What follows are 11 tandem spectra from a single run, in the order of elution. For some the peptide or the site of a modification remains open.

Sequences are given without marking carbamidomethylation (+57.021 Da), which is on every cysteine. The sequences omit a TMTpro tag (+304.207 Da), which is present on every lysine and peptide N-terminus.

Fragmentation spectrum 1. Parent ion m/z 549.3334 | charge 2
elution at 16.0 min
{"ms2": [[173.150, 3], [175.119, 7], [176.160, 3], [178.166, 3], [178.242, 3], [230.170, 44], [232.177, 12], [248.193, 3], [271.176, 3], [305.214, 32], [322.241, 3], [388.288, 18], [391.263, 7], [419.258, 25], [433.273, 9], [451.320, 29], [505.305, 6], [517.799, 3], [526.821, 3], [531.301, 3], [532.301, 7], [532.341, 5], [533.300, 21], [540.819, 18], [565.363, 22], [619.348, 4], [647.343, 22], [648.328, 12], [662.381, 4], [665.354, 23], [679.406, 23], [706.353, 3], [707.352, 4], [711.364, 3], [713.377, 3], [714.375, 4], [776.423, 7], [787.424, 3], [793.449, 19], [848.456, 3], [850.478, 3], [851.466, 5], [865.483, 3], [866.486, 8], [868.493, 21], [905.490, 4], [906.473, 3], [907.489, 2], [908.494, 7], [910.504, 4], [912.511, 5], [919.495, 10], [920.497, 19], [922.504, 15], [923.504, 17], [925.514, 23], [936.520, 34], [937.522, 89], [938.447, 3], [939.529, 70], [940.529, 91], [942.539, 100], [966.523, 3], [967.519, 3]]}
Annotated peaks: no assignments
Top hit: unidentified

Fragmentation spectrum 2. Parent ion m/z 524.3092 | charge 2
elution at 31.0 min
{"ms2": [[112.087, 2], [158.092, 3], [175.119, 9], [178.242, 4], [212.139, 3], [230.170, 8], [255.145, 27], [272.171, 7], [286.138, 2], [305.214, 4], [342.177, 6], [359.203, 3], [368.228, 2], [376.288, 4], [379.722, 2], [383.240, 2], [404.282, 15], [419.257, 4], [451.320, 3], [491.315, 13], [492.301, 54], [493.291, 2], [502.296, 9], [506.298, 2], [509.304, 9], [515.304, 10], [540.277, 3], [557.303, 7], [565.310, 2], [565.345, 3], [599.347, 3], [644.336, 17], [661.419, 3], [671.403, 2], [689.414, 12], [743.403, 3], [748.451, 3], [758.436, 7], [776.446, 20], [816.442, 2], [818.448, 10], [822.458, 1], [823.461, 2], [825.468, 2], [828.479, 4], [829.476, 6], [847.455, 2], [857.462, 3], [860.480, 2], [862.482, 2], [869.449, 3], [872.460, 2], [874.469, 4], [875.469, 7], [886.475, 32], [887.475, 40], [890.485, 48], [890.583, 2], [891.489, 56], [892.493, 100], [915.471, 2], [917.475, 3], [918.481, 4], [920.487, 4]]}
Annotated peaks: 255.145 y2-NH3 | 776.446 b5 | 644.336 y6 | 404.282 b1 | 491.315 b2 | 689.414 b4 | 515.304 precursor-H2O 2+ | 175.119 y1 | 758.436 b5-H2O | 557.303 y5 | 272.171 y2 | 342.177 y3-NH3 | 305.214 tag ion | 376.288 a1 | 359.203 y3 | 748.451 a5 | 158.092 y1-NH3 | 540.277 y5-NH3 | 661.419 a4 | 671.403 b4-H2O | 112.087 imm. R-NH3 | 286.138 int(SPT)
Top hit: VSPTSPR
Est. probability: 0.75
Competing matches: none

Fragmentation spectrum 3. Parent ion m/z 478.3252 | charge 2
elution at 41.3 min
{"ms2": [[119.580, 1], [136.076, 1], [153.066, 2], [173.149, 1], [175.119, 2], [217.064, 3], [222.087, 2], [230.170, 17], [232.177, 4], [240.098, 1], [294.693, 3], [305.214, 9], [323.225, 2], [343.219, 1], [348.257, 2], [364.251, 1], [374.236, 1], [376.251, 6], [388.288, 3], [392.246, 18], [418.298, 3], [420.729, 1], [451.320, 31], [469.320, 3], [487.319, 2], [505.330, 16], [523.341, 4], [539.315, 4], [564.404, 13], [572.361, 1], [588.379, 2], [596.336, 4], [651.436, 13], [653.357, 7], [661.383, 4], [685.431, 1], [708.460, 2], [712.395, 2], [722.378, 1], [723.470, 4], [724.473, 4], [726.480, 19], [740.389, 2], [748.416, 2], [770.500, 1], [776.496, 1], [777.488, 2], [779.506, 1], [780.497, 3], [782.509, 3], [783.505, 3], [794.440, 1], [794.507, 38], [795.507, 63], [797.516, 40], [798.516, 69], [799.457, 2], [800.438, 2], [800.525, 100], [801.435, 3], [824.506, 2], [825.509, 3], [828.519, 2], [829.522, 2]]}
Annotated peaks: no assignments
Top hit: none found

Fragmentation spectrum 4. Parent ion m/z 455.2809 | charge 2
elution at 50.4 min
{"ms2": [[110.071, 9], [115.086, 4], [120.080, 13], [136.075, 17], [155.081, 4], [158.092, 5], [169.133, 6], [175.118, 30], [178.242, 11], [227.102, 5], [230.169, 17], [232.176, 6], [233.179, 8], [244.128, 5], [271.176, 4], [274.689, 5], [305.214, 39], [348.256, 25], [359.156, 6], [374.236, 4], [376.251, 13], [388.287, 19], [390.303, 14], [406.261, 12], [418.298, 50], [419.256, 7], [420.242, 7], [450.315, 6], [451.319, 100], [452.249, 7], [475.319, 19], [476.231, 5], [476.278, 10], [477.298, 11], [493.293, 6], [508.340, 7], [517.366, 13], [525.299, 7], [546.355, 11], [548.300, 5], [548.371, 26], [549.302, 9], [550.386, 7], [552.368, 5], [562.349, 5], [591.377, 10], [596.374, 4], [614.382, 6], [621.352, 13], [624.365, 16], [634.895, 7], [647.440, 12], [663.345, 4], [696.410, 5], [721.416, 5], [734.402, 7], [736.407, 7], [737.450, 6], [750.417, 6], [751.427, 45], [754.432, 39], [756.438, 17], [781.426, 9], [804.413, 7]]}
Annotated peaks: no assignments
Top hit: no reliable match

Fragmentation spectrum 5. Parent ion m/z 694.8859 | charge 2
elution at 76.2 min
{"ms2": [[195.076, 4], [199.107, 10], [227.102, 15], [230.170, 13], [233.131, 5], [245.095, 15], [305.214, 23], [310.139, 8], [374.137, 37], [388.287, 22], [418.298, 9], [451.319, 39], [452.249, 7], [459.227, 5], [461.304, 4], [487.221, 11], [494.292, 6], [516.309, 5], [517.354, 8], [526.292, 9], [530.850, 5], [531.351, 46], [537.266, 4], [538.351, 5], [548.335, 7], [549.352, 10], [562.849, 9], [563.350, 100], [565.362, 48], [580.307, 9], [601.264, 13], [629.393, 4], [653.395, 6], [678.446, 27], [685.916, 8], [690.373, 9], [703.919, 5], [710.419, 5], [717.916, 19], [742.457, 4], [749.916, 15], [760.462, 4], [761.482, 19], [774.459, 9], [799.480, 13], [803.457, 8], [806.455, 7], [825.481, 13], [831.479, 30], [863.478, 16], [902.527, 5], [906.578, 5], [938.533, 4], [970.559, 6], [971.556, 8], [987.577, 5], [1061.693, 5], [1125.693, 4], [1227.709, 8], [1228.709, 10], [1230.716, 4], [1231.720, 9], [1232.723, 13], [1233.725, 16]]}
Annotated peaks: no assignments
Top hit: no confident match

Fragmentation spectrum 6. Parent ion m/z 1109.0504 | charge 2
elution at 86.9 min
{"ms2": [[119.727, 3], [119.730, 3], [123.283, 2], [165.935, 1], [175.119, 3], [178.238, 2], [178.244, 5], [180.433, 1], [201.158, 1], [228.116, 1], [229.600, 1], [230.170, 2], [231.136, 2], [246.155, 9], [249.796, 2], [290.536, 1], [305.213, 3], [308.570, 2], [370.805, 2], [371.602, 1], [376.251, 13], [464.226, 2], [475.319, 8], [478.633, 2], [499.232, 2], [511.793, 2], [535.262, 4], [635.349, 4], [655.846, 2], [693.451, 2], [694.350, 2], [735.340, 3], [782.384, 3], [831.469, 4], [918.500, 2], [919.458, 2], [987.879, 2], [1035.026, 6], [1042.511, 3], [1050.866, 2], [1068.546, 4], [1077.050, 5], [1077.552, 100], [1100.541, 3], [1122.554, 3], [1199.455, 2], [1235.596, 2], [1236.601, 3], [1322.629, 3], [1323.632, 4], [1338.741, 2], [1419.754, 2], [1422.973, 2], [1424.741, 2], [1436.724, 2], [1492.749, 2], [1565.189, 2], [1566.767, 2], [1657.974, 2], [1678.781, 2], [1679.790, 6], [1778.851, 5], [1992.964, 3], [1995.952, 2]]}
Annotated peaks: no assignments
Top hit: unassigned

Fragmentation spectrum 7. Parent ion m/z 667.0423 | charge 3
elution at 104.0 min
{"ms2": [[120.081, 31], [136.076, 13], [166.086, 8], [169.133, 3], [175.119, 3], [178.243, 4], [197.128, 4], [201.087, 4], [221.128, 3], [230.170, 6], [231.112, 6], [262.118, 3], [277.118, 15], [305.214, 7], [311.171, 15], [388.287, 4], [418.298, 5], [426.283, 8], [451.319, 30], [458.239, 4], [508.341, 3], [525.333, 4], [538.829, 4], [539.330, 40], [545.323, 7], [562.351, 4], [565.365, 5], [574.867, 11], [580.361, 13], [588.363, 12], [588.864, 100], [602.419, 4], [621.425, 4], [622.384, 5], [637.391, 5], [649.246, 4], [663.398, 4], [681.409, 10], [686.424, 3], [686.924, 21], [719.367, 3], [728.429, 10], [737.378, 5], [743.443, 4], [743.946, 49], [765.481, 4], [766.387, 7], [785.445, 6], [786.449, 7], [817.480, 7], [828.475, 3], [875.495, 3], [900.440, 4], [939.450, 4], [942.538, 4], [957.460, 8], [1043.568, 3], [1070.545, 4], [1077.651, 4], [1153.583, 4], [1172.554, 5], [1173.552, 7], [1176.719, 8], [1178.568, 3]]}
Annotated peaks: no assignments
Top hit: unidentified

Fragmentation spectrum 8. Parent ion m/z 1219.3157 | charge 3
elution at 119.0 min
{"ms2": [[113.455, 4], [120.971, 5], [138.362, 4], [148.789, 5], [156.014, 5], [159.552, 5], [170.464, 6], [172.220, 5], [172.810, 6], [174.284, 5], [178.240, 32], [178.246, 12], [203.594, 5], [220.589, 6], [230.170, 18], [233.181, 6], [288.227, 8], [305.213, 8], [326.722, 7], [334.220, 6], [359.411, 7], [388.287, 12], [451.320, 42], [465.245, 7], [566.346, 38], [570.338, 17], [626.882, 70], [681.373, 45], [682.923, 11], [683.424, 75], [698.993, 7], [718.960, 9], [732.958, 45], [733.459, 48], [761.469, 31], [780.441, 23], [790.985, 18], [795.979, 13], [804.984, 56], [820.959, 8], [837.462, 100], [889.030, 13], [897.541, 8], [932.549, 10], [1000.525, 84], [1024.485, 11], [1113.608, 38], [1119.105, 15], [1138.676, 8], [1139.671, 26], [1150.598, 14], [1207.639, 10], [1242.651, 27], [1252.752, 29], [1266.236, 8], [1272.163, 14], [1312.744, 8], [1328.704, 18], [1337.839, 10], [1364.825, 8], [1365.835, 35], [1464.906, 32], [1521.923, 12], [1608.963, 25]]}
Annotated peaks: no assignments
Top hit: no peptide assigned
Part of the spectrum fits: CKLELLVGSPASCM[+15.9949]ELELYGVDDK, 3+, precursor 1218.98. Ions: 451.320 y1 | 566.346 y2 | 681.373 y3 | 780.441 y4 | 837.462 y5 | 897.541 b2 | 1000.525 y6 | 1113.608 y7 | 1139.671 b4 | 1242.651 y8 | 1252.752 b5 | 1365.835 b6 | 1464.906 b7 | 1521.923 b8 | 1608.963 b9

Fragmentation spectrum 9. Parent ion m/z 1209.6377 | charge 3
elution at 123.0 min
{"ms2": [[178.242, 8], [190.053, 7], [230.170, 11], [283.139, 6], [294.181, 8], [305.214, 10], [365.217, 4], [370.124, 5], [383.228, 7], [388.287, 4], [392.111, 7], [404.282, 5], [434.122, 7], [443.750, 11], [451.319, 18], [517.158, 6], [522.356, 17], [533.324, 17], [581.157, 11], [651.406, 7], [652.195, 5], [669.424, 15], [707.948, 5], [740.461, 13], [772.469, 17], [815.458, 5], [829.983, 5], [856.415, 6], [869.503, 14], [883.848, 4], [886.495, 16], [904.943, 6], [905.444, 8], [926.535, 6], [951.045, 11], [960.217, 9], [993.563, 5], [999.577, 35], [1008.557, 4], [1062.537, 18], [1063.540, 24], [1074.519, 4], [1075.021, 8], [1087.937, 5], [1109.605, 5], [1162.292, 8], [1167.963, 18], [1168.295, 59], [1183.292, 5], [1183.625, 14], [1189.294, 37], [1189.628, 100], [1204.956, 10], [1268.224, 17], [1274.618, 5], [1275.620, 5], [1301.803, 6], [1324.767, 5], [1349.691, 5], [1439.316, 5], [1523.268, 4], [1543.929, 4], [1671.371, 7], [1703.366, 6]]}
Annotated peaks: 999.577 b7 | 1063.540 y8 isotope | 1062.537 y8 | 533.324 b2 | 886.495 b6 | 305.214 tag ion | 815.458 b5 | 1275.620 y10 isotope | 1274.618 y10 | 404.282 b1
Top hit: VEPGQAIPLTAVPGQGPPPGGQPDPELLQFCR
Est. probability: 0.60
Competing matches: none

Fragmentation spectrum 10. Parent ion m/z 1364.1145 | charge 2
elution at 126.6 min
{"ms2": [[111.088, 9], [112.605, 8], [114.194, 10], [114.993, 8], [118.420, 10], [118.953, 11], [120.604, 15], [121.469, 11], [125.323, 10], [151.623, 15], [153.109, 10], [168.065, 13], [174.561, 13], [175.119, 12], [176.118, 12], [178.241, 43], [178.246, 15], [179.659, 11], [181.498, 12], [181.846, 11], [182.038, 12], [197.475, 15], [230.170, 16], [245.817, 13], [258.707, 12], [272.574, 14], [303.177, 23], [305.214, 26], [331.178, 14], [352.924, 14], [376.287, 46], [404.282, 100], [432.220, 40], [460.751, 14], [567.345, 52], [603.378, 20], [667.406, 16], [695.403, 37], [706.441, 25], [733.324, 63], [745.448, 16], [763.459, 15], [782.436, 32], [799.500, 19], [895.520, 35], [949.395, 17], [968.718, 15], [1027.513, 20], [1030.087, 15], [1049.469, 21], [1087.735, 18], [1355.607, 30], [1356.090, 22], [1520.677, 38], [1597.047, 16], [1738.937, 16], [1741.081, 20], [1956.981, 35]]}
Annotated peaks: no assignments
Top hit: no confident match

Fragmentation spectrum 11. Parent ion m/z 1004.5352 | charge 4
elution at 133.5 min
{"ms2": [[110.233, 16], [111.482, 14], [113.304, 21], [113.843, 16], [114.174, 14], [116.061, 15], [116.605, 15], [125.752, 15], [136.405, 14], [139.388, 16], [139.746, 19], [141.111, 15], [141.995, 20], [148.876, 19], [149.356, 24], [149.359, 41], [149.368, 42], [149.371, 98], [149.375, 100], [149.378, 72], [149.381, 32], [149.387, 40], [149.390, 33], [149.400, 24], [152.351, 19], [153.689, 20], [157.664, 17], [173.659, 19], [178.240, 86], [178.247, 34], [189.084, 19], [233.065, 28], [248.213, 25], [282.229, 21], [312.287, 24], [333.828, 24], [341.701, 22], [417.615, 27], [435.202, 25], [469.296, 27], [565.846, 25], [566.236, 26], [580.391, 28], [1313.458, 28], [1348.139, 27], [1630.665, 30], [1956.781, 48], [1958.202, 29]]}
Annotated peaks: no assignments
Top hit: no confident match

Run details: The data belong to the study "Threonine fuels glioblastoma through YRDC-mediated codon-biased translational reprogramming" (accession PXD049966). Material from Homo sapiens was analysed. The study asks how threonine and the tRNA t6A-modifying enzyme YRDC support elevated translation in glioblastoma stem cells. Proteomes of patient-derived glioblastoma stem cells grown in control or threonine-altered medium were compared using multiplexed TMTpro labelling. Cell pellets lysed in NP-40 buffer with protease and phosphatase inhibitors; 50 µg protein trypsin-digested, TMTpro labelled, fractionated, and analysed on an Orbitrap Fusion Lumos with MS2 acquisition. The protease here was trypsin. For these measurements the instrument was Orbitrap Fusion Lumos and fragmentation was done by HCD.